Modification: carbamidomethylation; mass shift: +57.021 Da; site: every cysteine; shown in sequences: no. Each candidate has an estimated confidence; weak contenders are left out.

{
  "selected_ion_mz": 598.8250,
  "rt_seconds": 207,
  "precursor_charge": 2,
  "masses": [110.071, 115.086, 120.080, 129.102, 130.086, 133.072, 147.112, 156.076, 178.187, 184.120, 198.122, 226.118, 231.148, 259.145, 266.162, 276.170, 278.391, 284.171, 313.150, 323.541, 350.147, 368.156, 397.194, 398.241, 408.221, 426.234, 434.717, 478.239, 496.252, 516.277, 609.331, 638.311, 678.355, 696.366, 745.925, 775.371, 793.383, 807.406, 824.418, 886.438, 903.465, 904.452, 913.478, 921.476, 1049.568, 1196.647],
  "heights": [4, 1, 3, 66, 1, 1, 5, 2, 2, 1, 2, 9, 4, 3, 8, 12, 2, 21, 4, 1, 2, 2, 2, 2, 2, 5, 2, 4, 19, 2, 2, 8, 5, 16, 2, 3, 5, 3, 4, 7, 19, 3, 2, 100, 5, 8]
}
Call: FKPQSLPDHK
Confidence: 99%
Other candidates: none found
Theoretical neutral mass: 1195.6350 Da | Share of listed intensity explained: 89% | Cleavages seen: 8 of 9 | Neutral mass: 1195.635 Da
Fragment matches: immonium H (110.071), immonium F (120.080), y1-H2O (129.102), y1-NH3 (130.086), y1 (147.112), int(PQ-CO) (198.122), int(PQ) (226.118), b2-NH3 (259.145), y2-H2O (266.162), b2 (276.170), y2 (284.171), int(PQS) (313.150), int(PDH) (350.147), int(PQSL) (426.234), y4-H2O (478.239), y4 (496.252), y9-H2O^2 (516.277), y5 (609.331), int(PQSLPD) (638.311), y6-H2O (678.355), y6 (696.366), y7-NH3 (807.406), y7 (824.418), y8-H2O (903.465), y8-NH3 (904.452), b8 (913.478), y8 (921.476), y9 (1049.568), precursor (1196.647)

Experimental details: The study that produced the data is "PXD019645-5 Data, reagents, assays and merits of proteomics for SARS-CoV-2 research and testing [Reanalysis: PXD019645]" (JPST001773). Cell lysate digested and fractionated offline (about 48 fractions); fractions analysed by LC-MS/MS on an Orbitrap Fusion Lumos, processed with MaxQuant. Digested with trypsin. The spectra were recorded on Orbitrap Fusion Lumos.